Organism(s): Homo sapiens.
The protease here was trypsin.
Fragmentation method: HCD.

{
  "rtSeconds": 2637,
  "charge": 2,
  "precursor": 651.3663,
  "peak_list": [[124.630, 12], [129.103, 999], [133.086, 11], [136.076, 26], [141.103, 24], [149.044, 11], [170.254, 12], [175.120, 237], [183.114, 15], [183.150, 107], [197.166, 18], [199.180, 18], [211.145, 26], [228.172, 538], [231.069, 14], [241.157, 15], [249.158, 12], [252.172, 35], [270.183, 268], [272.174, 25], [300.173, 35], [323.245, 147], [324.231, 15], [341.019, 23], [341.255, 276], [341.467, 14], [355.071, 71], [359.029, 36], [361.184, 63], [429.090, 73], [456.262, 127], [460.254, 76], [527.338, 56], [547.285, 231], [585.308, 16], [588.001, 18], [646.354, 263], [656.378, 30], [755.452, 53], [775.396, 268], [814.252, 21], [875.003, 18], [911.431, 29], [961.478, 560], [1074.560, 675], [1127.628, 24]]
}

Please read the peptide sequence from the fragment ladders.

Since the precursor at m/z 651.3663 has charge 2+, its neutral mass is 1300.718 Da.

y-ion series, C-terminus onward, starting at 19.018 (water plus a proton):
y1 175.120: +156.102 = R
y ion 361.184: +186.064 = tentatively W, or A + D, or E + G, order unknown
y ion 460.254: +99.070 = V
y ion 547.285: +87.031 = S
y ion 646.354: +99.069 = V
y ion 775.396: +129.042 = E
y ion 961.478: +186.082 = W
y ion 1074.560: +113.082 = L/I
Last y -> MH+ (whole peptide): 227.17 = tentatively K + V, order unknown

Take a proton (1.007) as the start and read the b series from the N-terminus:
b2 228.172: +227.165 = tentatively K + V, order unknown
b3 341.255: +113.083 = L/I
b4 527.338: +186.083 = W
b5 656.378: +129.040 = E
b6 755.452: +99.074 = V
b ion 1127.628: +372.176 = perhaps W + W
Last b -> MH+ - H2O (whole peptide): 156.09 = R

So far the sequence reads [gap 227.165]LWEVSV[gap 186.064]R, with masses in place of the unread parts. I and L are not distinguished.

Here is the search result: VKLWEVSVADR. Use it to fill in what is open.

- VK: calculated 227.163, observed 227.165
- AD: calculated 186.064, observed 186.064
The peptide's calculated mass is 1300.714 Da.

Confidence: 0.99
Ions assigned: 175.120 = y1 | 361.184 = y3 | 460.254 = y4 | 547.285 = y5 | 646.354 = y6 | 775.396 = y7 | 961.478 = y8 | 1074.560 = y9 | 228.172 = b2 | 341.255 = b3 | 527.338 = b4 | 656.378 = b5 | 755.452 = b6 | 1127.628 = b10 | 211.145 = b2-NH3 | 323.245 = b3-H2O | 324.231 = b3-NH3 | 272.174 = int. LW-CO | 300.173 = int. LW